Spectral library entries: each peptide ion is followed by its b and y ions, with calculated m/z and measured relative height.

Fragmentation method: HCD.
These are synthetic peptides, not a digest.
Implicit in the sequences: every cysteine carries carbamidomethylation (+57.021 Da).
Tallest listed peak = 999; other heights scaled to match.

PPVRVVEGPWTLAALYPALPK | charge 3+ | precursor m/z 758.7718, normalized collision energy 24
147.113: 23 "y1"
195.113: 4 "b2"
244.166: 518 "y2"
294.181: 98 "b3"
324.713: 14 "b6(2+)"
344.705: 8 "y6(2+)"
357.250: 46 "y3"
389.235: 28 "b7(2+)"
401.247: 14 "y7(2+)"
417.745: 18 "b8(2+)"
428.287: 15 "y4"
436.766: 10 "y8(2+)"
450.282: 43 "b4"
466.272: 63 "b9(2+)"
472.284: 17 "y9(2+)"
525.340: 507 "y5"
528.826: 25 "y10(2+)"
549.351: 45 "b5"
559.311: 216 "b10(2+)"
579.350: 17 "y11(2+)"
609.835: 903 "b11(2+)"
648.419: 113 "b6"
666.377: 663 "b12(2+)"
688.403: 977 "y6"
701.896: 999 "b13(2+)"
720.916: 24 "y13(2+)"
737.414: 855 "b14(2+)"
749.427: 7 "y14(2+)"
777.462: 195 "b7"
793.956: 371 "b15(2+)"
801.487: 656 "y7"
834.483: 72 "b8"
872.524: 929 "y8"
875.488: 123 "b16(2+)"
924.014: 6 "b17(2+)"
931.536: 4 "b9"
943.561: 833 "y9"
959.533: 49 "b18(2+)"
1016.075: 123 "b19(2+)"
1040.601: 8 "y19(2+)"
1056.645: 196 "y10"
1064.601: 7 "b20(2+)"
1089.128: 40 "y20(2+)"
1117.615: 96 "b10"
1157.693: 84 "y11"
1218.663: 60 "b11"
1331.747: 23 "b12"
1343.772: 12 "y12"
1402.784: 12 "b13"
1473.821: 10 "b14"
1497.846: 4 "y14"
1586.905: 8 "b15"
1749.969: 9 "b16"

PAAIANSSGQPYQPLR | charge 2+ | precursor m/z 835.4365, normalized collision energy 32
169.097: 411 "b2"
175.119: 168 "y1"
240.134: 999 "b3"
353.218: 209 "b4"
385.256: 318 "y3"
424.255: 141 "b5"
773.430: 484 "y6"
901.489: 151 "y7"
958.510: 252 "y8"
1045.542: 342 "y9"
1132.575: 321 "y10"
1246.617: 427 "y11"
1317.655: 629 "y12"
1430.739: 148 "y13"

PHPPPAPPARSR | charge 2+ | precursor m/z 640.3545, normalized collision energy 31
175.119: 15 "y1"
235.119: 134 "b2"
332.172: 12 "b3"
342.201: 6 "y6(2+)"
426.246: 38 "y8(2+)"
474.772: 103 "y9(2+)"
509.783: 7 "b10(2+)"
523.299: 999 "y10(2+)"
591.828: 63 "y11(2+)"
597.314: 7 "b6"
683.395: 21 "y6"
851.485: 31 "y8"
948.537: 63 "y9"
1045.590: 98 "y10"

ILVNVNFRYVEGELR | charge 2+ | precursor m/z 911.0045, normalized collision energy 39
175.119: 797 "y1"
227.175: 895 "b2"
288.203: 999 "y2"
326.244: 116 "b3"
440.287: 138 "b4"
474.267: 367 "y4"
511.275: 41 "y8(2+)"
584.809: 45 "y9(2+)"
603.310: 132 "y5"
691.365: 54 "y11(2+)"
702.378: 83 "y6"
767.407: 69 "b13(2+)"
797.920: 54 "y13(2+)"
865.441: 249 "y7"
956.568: 82 "b8"
1347.742: 149 "b11"
1533.806: 255 "b13"

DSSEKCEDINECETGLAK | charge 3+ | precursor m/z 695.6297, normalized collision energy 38
147.113: 545 "y1"
203.066: 326 "b2"
218.150: 731 "y2"
331.234: 195 "y3"
388.255: 668 "y4"
389.692: 68 "y7(2+)"
419.141: 169 "b4"
476.172: 61 "b8(2+)"
489.303: 657 "y5"
547.236: 197 "b5"
618.346: 486 "y6"
707.266: 264 "b6"
778.376: 682 "y7"
836.309: 347 "b7"
907.419: 368 "y8"
951.336: 999 "b8"
1021.462: 395 "y9"
1064.420: 103 "b9"

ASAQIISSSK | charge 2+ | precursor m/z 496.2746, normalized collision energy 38
147.113: 157 "y1"
159.076: 390 "b2"
230.114: 28 "b3"
234.145: 292 "y2"
261.150: 24 "y5(2+)"
321.177: 354 "y3"
358.172: 91 "b4"
381.721: 5 "y7(2+)"
408.209: 999 "y4"
471.256: 20 "b5"
521.293: 757 "y5"
634.377: 619 "y6"
762.436: 172 "y7"
833.473: 137 "y8"
920.505: 47 "y9"